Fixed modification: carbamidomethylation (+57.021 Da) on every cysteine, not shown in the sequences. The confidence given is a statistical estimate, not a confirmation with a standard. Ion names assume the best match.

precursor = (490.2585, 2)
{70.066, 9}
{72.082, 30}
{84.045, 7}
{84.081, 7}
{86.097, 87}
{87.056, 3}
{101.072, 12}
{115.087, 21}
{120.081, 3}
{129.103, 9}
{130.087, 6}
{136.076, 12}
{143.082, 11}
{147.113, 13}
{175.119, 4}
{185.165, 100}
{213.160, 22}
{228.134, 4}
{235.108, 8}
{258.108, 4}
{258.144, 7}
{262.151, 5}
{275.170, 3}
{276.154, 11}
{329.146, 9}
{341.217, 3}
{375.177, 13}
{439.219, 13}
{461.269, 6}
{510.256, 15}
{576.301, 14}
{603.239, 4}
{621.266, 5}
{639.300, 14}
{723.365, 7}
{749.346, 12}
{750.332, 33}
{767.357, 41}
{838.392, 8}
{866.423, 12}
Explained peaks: a2 (185.17); imm. L/I (86.10); y6 (767.36); y6-NH3 (750.33); imm. V (72.08); b2 (213.16); y4 (510.26); y5 (639.30); y6-H2O²⁺ (375.18); y3 (439.22); y1 (147.11); imm. Q (101.07); imm. Y (136.08); y6-H2O (749.35); y7 (866.42); y2 (276.15); y1-H2O (129.10); QEA internal (329.15); AY internal (235.11); imm. E-H2O (84.05); y2-H2O (258.14); imm. K-NH3 (84.08); y1-NH3 (130.09); QE internal (258.11); VQ internal (228.13); b3 (341.22)
Candidate sequences:
- LVQEAYEK, probability 99%
Modified residues: none; Molecular formula: C44H70N10O15; Error: +0.2 ppm; Intensity explained: 83%; Precursor neutral mass: 978.502 Da; Order taken from the database: none

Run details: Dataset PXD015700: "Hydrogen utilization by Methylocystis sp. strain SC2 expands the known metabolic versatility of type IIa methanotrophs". Organism of origin: Methylocystis hydrogenophila. Sample conditions: strain: SC2; material: cells. Proteins were proteolysed with trypsin. The experiment used Q Exactive as its mass spectrometer.